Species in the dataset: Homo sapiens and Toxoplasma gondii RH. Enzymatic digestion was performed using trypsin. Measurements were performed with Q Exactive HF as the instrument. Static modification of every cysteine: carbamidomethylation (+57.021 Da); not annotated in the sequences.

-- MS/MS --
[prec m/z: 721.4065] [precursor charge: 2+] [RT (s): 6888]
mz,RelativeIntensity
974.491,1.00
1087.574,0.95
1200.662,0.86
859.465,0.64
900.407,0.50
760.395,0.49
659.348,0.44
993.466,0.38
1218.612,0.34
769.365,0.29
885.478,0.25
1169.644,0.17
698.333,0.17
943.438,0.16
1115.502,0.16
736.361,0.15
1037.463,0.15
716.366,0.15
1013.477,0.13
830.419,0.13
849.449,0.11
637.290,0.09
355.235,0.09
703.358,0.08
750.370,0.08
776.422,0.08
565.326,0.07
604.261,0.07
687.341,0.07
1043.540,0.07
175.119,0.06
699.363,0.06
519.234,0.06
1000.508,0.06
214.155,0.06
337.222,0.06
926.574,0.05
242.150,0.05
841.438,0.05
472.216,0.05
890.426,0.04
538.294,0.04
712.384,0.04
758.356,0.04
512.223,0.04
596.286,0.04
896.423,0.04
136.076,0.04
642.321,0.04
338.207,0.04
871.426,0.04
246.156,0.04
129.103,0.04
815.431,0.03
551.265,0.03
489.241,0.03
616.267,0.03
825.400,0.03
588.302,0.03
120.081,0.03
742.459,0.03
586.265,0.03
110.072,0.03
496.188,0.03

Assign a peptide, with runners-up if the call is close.
QLLLDVTPATAGSR
Probability correct: 99%
Competing matches: none found

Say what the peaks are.
  974.491 y10
  1087.574 y11
  1200.662 y12
  859.465 y9
  760.395 y8
  659.348 y7
  355.235 b3
  175.119 y1
  214.155 a2
  337.222 b3-18
  242.150 b2
  642.321 y7-17
  338.207 b3-17